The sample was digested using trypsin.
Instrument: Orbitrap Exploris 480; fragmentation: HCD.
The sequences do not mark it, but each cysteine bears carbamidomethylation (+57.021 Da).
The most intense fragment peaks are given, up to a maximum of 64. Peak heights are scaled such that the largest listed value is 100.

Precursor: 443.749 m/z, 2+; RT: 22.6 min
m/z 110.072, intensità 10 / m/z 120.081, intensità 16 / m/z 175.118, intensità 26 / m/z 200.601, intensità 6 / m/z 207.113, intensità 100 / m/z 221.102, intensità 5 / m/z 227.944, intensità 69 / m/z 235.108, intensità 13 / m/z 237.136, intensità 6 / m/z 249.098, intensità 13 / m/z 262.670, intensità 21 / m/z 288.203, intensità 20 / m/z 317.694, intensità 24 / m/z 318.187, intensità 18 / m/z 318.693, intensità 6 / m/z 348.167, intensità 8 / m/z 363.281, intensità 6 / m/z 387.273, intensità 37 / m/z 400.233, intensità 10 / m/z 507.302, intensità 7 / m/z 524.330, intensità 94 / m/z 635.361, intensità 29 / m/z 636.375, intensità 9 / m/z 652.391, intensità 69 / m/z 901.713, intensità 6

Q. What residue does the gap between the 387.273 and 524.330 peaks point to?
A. With a residue mass of 137.059, histidine (H) matches the gap of 137.057.

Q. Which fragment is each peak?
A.
175.118,y(1) +R
288.203,y(2) +L
387.273,y(3) +V
524.330,y(4) +H
262.670,y(4)++
652.391,y(5) +Q
400.233,y(6)++ +F
235.108,b(2) +SF
507.302,y(4)-NH3
635.361,y(5)-NH3
318.187,y(5)-NH3++
207.113,a(2)
237.136,internal HV
110.072,immonium H
120.081,immonium F

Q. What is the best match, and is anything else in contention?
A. SFQHVLR
Reliability: high

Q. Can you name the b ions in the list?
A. b2.

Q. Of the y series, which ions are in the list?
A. y1, y2, y3, y4, y5 and y6.

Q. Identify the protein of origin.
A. Alpha-1-antichymotrypsin (Serpina3, A0AAX6NUB9, Heterocephalus glaber), residues 126 to 132; it is shared, with other genes numbering 1.